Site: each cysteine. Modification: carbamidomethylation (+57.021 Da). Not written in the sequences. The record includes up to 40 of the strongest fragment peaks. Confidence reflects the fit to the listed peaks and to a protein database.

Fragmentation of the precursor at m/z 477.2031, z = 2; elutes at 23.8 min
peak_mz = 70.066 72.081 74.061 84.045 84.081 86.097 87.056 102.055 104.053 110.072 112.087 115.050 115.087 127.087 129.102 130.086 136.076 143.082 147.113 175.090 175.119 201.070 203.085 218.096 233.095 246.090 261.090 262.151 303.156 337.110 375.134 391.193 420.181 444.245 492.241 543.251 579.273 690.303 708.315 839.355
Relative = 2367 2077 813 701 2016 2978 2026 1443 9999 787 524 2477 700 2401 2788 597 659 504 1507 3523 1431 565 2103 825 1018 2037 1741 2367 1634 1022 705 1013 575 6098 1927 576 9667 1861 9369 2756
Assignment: [Carbamyl]-AMESTESR
Conf.: very likely, 85%
PTMs: carbamylation on the N-terminus | Intensity explained: 61% | Bonds covered: 7 of 7 | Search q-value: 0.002 | Protein match: Double-stranded RNA-specific adenosine deaminase (ADAR, P55265) | Position in protein: 980-987 | Order not fixed by the main ion series: none
Identified fragments: imm(T) = 74.061 | imm(E-H2O) = 84.045 | a(1)+ = 87.056 | imm(E) = 102.055 | imm(M) = 104.053 | imm(R-NH3) = 112.087 | b(1)+ = 115.050 | y(1)+ = 175.119 | a(2)+ = 218.096 | internal ME-CO = 233.095 | b(2)+ = 246.090 | internal ME = 261.090 | y(2)+ = 262.151 | b(3)+ = 375.134 | y(3)+ = 391.193 | y(7)++ = 420.181 | y(4)+ = 492.241 | y(5)+ = 579.273 | y(6)-H2O+ = 690.303 | y(6)+ = 708.315 | y(7)+ = 839.355

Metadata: The specimen is from Homo sapiens. Sample conditions: strain: HEK-293T; material: cells. For digestion, trypsin was used. The fragmentation method was HCD, and the measurements were made on Q Exactive.